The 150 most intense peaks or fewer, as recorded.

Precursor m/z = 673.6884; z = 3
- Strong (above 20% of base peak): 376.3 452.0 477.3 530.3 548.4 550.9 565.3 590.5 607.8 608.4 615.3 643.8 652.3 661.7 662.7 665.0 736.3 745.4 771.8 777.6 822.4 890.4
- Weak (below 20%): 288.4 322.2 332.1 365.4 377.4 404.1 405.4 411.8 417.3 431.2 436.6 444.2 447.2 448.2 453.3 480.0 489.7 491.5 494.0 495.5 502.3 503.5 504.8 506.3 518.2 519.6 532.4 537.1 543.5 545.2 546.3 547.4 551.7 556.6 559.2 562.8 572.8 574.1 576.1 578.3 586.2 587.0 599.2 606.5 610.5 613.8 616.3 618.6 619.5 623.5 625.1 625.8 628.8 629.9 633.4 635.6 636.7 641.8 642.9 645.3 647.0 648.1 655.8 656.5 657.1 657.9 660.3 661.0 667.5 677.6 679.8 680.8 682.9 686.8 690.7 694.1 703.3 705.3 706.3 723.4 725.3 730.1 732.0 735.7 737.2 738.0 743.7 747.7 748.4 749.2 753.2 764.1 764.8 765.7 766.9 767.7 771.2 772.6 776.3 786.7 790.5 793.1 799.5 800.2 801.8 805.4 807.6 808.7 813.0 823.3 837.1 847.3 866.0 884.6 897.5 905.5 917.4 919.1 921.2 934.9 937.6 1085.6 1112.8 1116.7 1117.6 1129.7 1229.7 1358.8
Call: (tmt)-MGSFAVDYEEIATK(tmt) (confidence 0.99)
PTMs: a TMT 6/10/11-plex tag on the N-terminus and a TMT 6/10/11-plex tag on K14
Calculated monoisotopic mass: 2018.0436 Da
Error: -0.1 ppm
Explained intensity: 36%
Backbone bonds with an ion: 11 of 13
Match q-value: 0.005
Protein match: Emp24/gp25L/p24 family protein (PAPYR_7325, A0ABQ8UFQ6)
Organism: Paratrimastix pyriformis
Order taken from the database: M1-G2, S3-F4
Ion assignments: 376.3 -> y(1), 377.4 -> y(1) 13C, 477.3 -> y(2), 530.3 -> y(3)-H2O, 548.4 -> y(3), 550.9 -> b(8)^2, 590.5 -> y(8)-H2O^2, 599.2 -> y(8)^2, 615.3 -> b(9)^2, 652.3 -> b(4), 661.7 -> y(4), 679.8 -> b(10)^2, 723.4 -> b(5), 736.3 -> b(11)^2, 771.8 -> b(12)^2, 790.5 -> y(5), 801.8 -> y(12)^2, 822.4 -> b(13)^2 or b(6), 937.6 -> b(7), 1229.7 -> b(9), 1358.8 -> b(10)

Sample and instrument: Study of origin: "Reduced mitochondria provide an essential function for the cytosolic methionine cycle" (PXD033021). Sample source (organism): Paratrimastix pyriformis. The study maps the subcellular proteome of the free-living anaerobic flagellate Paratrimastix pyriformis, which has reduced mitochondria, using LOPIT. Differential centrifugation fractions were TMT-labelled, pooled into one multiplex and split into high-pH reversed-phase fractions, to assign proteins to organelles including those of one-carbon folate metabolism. Recorded for this sample: material: cells; tmt channels: differential centrifugation subcellular fractions (LOPIT). Proteolysis: trypsin. The instrument in this experiment was Orbitrap Fusion; ions were fragmented by CID. MS2 resolution: low (0.5 m/z tolerance).